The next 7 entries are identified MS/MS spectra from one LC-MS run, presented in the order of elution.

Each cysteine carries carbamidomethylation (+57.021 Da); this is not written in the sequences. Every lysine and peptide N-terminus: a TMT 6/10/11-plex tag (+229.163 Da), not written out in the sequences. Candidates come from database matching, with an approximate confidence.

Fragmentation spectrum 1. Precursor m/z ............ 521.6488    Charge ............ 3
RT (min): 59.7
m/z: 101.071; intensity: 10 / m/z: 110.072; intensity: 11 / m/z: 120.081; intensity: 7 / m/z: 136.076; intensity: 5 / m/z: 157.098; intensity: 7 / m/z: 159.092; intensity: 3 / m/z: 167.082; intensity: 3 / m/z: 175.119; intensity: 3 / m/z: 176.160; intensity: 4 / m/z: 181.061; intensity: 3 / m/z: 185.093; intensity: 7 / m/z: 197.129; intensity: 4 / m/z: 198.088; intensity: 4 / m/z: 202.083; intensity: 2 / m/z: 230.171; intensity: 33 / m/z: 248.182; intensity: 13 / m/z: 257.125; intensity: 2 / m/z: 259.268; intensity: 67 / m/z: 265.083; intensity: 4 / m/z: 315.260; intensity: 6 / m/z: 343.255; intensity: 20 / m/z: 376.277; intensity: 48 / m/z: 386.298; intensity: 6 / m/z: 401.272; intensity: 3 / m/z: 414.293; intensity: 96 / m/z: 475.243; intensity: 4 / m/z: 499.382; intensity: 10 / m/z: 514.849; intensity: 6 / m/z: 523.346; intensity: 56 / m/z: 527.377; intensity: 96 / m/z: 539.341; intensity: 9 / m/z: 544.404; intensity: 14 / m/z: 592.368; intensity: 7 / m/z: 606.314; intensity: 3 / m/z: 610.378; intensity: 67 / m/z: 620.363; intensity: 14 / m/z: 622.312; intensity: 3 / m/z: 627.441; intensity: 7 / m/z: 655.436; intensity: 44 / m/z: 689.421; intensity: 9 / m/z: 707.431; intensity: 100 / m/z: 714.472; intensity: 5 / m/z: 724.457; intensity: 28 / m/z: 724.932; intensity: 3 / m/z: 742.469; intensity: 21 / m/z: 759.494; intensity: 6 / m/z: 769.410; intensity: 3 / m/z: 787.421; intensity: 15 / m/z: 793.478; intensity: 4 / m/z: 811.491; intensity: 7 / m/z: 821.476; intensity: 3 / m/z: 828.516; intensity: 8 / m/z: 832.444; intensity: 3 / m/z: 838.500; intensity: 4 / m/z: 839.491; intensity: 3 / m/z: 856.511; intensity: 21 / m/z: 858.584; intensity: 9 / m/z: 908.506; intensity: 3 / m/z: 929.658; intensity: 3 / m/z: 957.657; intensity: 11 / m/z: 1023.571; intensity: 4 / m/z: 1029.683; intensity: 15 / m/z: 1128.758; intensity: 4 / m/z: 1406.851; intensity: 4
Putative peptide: LAIQSNPSFK (confident, 99%)
Modified residues: only the fixed ones | Share of listed intensity explained: 74% | Protein's organism: Bacillus subtilis
Peaks accounted for: 101.07 Imm-Q; 120.08 Imm-F; 157.10 int(PS-CO); 167.08 int(PS-H2O); 185.09 int(PS); 202.08 int(SN); 230.17 intact tag; 315.26 a1; 343.26 b1; 376.28 y1; 386.30 a2; 414.29 b2; 499.38 a3; 523.35 y2; 527.38 b3; 592.37 y3-H2O; 610.38 y3; 627.44 a4; 655.44 b4; 689.42 y4-H2O; 707.43 y4; 714.47 a5; 724.46 b5-H2O; 742.47 b5; 821.48 y5; 828.52 a6; 838.50 b6-H2O; 839.49 b6-NH3; 856.51 b6; 908.51 y6; 1023.57 b8-NH3

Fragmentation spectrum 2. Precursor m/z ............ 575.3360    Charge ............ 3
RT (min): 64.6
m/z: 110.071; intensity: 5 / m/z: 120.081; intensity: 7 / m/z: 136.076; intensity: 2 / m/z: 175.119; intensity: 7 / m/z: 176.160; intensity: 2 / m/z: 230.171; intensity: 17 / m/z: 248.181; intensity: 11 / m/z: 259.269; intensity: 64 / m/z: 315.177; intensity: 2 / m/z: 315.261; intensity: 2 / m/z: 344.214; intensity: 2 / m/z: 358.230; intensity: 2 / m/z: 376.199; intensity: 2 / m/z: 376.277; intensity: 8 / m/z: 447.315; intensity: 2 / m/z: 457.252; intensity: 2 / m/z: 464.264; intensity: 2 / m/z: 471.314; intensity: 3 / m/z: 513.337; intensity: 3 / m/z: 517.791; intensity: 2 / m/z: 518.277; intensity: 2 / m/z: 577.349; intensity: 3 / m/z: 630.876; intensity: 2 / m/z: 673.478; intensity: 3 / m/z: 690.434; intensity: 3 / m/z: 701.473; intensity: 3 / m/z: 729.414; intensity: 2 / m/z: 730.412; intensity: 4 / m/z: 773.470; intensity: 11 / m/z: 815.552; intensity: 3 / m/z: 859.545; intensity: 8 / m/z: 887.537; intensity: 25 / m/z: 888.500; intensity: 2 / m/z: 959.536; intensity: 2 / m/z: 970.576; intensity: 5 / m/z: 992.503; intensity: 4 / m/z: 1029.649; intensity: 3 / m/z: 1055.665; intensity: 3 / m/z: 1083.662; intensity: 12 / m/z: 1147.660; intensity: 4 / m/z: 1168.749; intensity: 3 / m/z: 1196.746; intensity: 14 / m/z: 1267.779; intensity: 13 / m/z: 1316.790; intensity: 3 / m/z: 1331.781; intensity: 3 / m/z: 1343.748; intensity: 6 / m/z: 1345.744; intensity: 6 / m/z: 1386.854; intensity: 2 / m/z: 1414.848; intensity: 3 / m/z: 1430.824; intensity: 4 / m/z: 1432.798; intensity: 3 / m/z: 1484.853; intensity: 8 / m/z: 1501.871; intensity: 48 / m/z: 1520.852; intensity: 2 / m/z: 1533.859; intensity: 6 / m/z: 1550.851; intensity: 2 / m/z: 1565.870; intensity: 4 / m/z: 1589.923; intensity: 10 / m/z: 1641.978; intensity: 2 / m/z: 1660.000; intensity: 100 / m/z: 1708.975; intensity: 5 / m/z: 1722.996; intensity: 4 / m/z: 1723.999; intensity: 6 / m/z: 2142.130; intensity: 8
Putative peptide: NKADM[+15.9949]LLAFAR (probable, 90%)
Modified residues: oxidation on M5 | Share of listed intensity explained: 32% | Protein's organism: Bacillus subtilis
Peaks accounted for: 120.08 Imm-F; 175.12 y1; 230.17 intact tag; 344.21 b1; 376.20 y3-NH3; 464.26 y4; 517.79 b5 2+; 577.35 y5; 630.88 b7 2+; 673.48 a2; 690.43 y6; 701.47 b2; 773.47 y7-CH4SO; 859.55 a4; 887.54 b4; 888.50 y8-CH4SO; 959.54 y9-CH4SO; 970.58 b5-CH4SO; 1083.66 b6-CH4SO; 1147.66 b6; 1196.75 b7-CH4SO; 1267.78 b8-CH4SO; 1316.79 y10-CH4SO; 1331.78 b8; 1414.85 b9-CH4SO; 1724.00 precursor

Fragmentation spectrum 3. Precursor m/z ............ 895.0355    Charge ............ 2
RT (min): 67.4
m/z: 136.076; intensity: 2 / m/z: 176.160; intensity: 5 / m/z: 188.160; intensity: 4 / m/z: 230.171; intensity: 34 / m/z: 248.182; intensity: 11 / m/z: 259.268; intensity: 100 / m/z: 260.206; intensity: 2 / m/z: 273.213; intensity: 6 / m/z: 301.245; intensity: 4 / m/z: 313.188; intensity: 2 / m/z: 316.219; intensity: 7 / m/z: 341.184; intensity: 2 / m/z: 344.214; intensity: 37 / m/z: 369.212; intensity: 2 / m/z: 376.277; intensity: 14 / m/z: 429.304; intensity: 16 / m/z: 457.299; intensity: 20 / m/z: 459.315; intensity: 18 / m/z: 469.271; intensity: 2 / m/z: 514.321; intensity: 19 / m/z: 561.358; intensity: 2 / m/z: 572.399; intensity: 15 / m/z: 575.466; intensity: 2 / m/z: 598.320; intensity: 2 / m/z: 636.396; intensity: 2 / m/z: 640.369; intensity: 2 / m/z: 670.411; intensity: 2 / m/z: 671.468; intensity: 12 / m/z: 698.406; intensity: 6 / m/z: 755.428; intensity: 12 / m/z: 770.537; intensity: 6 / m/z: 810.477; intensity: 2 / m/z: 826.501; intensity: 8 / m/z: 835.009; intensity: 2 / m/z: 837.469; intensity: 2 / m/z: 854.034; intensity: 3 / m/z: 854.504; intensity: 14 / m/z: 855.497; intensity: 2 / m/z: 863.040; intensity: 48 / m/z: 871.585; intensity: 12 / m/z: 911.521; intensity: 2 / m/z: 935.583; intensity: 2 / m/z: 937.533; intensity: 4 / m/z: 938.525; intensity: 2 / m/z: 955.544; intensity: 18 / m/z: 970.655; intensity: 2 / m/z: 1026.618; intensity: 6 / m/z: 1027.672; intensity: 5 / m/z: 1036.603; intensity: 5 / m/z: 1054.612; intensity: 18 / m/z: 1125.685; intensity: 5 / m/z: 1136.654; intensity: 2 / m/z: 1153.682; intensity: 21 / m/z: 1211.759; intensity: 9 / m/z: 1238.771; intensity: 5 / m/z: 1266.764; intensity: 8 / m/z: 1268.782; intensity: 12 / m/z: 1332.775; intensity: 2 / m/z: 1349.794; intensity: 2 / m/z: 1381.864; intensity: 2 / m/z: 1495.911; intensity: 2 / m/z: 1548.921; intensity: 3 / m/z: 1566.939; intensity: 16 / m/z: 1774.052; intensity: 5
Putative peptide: NLGPSGVTVVIM[+15.9949]K (confident, 99%)
Modified residues: oxidation on M12 | Share of listed intensity explained: 70% | Protein's organism: Bacillus subtilis
Peaks accounted for: 230.17 intact tag; 316.22 a1; 341.18 int(PSGV); 344.21 b1; 376.28 y1; 429.30 a2; 457.30 b2; 459.32 y2-CH4SO; 514.32 b3; 572.40 y3-CH4SO; 636.40 y3; 670.41 a5; 671.47 y4-CH4SO; 698.41 b5; 755.43 b6; 770.54 y5-CH4SO; 826.50 a7; 837.47 b7-NH3; 854.50 b7; 863.04 precursor-CH4SO 2+; 871.59 y6-CH4SO; 935.58 y6; 937.53 b8-H2O; 938.53 b8-NH3; 955.54 b8; 970.66 y7-CH4SO; 1026.62 a9; 1027.67 y8-CH4SO; 1036.60 b9-H2O; 1054.61 b9; 1125.69 a10; 1136.65 b10-NH3; 1153.68 b10; 1211.76 y10-CH4SO; 1238.77 a11; 1266.76 b11; 1268.78 y11-CH4SO; 1332.78 y11; 1381.86 y12-CH4SO

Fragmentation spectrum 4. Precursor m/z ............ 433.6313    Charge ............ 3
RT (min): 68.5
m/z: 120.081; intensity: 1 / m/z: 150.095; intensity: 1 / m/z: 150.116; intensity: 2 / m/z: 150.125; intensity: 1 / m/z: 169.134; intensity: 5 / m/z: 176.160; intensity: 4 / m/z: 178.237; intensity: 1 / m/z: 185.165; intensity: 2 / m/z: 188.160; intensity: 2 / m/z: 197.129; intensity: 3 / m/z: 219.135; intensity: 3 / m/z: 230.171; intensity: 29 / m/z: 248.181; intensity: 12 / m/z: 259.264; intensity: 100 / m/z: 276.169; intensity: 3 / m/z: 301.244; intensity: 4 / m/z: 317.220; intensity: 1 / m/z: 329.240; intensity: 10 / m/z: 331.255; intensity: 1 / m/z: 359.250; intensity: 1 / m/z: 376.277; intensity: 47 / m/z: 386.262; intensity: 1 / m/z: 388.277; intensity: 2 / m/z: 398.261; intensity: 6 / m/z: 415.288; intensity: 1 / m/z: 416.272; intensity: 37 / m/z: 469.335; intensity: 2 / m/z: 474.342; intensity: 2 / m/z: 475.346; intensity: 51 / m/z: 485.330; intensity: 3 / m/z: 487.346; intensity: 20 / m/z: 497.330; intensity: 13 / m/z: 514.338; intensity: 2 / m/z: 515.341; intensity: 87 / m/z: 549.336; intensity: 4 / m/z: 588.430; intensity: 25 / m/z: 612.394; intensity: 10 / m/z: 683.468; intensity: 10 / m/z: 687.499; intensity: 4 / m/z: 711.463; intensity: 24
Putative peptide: VSVPVIVK (confident, 99%)
Modified residues: only the fixed ones | Share of listed intensity explained: 72% | Protein's organism: Bacillus subtilis
Peaks accounted for: 169.13 int(VP-CO); 197.13 int(VP); 230.17 intact tag; 301.24 a1; 329.24 b1; 359.25 y1-NH3; 376.28 y1; 388.28 a2; 398.26 b2-H2O; 416.27 b2; 475.35 y2; 487.35 a3; 497.33 b3-H2O; 515.34 b3; 588.43 y3; 612.39 b4; 683.47 a5; 687.50 y4; 711.46 b5

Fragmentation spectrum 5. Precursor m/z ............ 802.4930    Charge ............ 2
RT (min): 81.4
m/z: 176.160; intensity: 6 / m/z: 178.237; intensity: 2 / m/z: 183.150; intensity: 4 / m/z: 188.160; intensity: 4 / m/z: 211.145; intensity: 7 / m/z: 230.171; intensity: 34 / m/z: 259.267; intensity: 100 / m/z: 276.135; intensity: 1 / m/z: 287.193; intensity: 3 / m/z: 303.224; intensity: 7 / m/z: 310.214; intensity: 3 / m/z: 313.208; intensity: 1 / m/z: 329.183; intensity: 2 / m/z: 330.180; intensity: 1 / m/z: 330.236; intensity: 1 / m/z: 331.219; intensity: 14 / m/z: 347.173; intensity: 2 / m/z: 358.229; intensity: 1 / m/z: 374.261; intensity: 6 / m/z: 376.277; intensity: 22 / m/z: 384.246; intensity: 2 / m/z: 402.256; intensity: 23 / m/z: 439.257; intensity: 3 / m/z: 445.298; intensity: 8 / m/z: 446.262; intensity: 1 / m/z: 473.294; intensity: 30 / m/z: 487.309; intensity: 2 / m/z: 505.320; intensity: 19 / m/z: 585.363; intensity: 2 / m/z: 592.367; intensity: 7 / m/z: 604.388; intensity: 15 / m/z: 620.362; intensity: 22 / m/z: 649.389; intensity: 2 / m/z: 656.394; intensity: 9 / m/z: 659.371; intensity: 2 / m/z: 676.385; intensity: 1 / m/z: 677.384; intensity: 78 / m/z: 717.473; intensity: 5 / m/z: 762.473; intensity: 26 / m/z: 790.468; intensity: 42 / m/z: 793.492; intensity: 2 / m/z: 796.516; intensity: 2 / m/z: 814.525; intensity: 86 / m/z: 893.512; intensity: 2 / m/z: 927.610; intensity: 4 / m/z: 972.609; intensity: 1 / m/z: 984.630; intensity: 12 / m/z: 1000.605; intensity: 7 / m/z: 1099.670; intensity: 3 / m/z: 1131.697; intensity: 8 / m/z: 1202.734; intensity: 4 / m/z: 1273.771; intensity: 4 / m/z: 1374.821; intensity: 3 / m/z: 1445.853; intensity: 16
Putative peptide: TAAFGIPLVEK (confident, 99%)
Modified residues: only the fixed ones | Share of listed intensity explained: 77% | Protein's organism: Bacillus subtilis
Peaks accounted for: 183.15 int(IP-CO); 211.15 int(IP); 230.17 intact tag; 276.14 int(AFG); 303.22 a1; 310.21 int(PLV); 331.22 b1; 347.17 int(AAFG); 374.26 a2; 376.28 y1; 384.25 b2-H2O; 402.26 b2; 439.26 int(PLVE); 445.30 a3; 473.29 b3; 487.31 y2-H2O; 505.32 y2; 592.37 a4; 604.39 y3; 620.36 b4; 649.39 a5; 659.37 b5-H2O; 677.38 b5; 717.47 y4; 762.47 a6; 790.47 b6; 793.49 precursor-H2O 2+; 796.52 y5-H2O; 814.53 y5; 927.61 y6; 972.61 a8; 984.63 y7; 1000.61 b8; 1099.67 b9; 1131.70 y8; 1202.73 y9; 1273.77 y10

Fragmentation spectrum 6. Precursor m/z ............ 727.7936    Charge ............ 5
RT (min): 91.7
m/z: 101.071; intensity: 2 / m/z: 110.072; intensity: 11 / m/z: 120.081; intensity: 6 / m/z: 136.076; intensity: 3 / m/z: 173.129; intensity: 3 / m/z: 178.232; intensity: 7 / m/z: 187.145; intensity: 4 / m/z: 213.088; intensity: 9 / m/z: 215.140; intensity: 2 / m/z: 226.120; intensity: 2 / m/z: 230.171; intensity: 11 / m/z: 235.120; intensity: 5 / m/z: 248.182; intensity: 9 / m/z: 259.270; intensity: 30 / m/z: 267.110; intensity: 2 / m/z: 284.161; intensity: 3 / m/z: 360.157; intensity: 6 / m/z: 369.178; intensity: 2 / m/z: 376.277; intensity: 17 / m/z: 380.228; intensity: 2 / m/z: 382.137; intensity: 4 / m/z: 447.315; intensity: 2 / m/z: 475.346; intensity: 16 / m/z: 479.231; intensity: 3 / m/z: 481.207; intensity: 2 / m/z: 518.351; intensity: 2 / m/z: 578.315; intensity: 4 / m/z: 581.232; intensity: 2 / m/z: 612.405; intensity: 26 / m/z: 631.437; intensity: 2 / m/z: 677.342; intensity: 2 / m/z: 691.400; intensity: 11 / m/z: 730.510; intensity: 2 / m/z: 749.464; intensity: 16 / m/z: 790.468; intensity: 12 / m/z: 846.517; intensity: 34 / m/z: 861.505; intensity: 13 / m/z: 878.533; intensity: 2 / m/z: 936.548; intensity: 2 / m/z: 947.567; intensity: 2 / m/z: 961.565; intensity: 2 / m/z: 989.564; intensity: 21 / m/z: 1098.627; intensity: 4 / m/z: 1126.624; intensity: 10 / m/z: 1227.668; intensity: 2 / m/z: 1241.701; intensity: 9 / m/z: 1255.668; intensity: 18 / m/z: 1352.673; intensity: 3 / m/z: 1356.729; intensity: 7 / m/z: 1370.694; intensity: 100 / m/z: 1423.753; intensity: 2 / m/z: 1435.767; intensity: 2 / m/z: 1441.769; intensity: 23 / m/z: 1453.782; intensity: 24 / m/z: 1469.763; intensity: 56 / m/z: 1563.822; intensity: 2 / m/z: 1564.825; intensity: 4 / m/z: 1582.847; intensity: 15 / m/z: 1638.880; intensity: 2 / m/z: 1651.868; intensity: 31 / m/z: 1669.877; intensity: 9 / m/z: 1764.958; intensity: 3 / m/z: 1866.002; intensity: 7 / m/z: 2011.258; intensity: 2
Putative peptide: FSNLVAQHEDVISLTIGQPDFFTPHHVK (confident, 99%)
Modified residues: only the fixed ones | Share of listed intensity explained: 88% | Protein's organism: Bacillus subtilis
Peaks accounted for: 101.07 Imm-Q; 110.07 Imm-H; 120.08 Imm-F; 187.15 int(LT-CO); 213.09 int(PD); 215.14 int(LT); 226.12 int(QP); 230.17 intact tag; 235.12 int(PH); 267.11 int(HE); 360.16 int(PDF); 376.28 y1; 382.14 int(HED); 475.35 y2; 481.21 int(HEDV); 578.32 b3; 612.41 y3; 677.34 b10-NH3 2+; 691.40 b4; 749.46 y4; 790.47 b5; 846.52 y5; 861.51 b6; 947.57 y6; 961.57 a7; 989.56 b7; 1098.63 a8; 1126.62 b8; 1227.67 a9; 1241.70 y8; 1255.67 b9; 1352.67 b10-H2O; 1356.73 y9; 1370.69 b10; 1435.77 y10-H2O; 1441.77 a11; 1453.78 y10; 1469.76 b11; 1563.82 y11-H2O; 1564.83 b12-H2O; 1582.85 b12; 1651.87 b13-H2O; 1669.88 b13; 1764.96 b14-H2O; 1866.00 b15-H2O

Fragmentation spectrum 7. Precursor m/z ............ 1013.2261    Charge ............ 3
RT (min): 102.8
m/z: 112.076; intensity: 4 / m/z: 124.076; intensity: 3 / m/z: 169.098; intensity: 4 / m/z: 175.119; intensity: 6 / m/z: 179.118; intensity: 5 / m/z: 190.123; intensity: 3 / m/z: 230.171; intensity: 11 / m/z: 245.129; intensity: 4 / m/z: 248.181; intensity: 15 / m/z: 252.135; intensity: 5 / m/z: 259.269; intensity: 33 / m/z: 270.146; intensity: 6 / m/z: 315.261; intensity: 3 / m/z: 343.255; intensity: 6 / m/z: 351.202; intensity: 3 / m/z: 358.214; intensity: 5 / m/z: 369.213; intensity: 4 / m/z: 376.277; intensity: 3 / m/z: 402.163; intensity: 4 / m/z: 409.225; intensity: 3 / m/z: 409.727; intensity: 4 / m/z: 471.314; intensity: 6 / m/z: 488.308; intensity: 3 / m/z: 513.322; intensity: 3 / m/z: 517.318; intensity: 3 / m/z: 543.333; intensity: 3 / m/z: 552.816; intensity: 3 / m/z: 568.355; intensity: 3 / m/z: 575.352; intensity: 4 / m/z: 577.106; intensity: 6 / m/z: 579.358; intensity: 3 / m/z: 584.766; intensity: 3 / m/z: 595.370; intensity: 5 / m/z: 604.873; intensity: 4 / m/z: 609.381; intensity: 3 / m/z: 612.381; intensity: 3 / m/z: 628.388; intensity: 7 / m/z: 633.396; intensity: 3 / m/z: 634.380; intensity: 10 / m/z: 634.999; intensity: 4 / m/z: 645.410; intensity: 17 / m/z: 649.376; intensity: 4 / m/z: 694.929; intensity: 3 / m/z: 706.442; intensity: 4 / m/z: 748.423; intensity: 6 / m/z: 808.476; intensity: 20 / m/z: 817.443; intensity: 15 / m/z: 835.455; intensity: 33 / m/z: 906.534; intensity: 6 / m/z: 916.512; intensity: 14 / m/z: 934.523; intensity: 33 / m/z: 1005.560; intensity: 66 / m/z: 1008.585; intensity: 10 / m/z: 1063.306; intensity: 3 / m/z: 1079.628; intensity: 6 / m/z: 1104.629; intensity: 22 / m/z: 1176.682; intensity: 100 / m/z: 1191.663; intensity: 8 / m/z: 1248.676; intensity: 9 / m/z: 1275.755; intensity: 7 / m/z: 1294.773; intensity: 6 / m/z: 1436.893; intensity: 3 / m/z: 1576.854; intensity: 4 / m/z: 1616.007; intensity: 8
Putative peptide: IQYGGSVAVSGLTGGGEVPATVYPFILR (confident, 99%)
Modified residues: only the fixed ones | Share of listed intensity explained: 72% | Protein's organism: Bacillus subtilis
Peaks accounted for: 169.10 int(PA); 175.12 y1; 230.17 intact tag; 245.13 int(PF); 252.14 int(PAT-H2O); 270.15 int(PAT); 315.26 a1; 343.26 b1; 358.21 int(PFI); 369.21 int(VPAT); 471.31 b2; 628.39 y5-NH3; 634.38 b3; 645.41 y5; 748.42 b5; 808.48 y6; 817.44 b6-H2O; 835.46 b6; 916.51 b7-H2O; 934.52 b7; 1005.56 b8; 1008.59 y8; 1079.63 y9; 1104.63 b9; 1176.68 y10; 1191.66 b10; 1248.68 b11; 1275.76 y11; 1576.85 b15

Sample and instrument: The sample material stems from Bacillus subtilis PY79. Recorded for this sample: strain: PY79; material: mature spores; extract: high pH reversed-phase peptide fraction; fraction: 7. Digestion protease: trypsin. MS instrument: Orbitrap Fusion.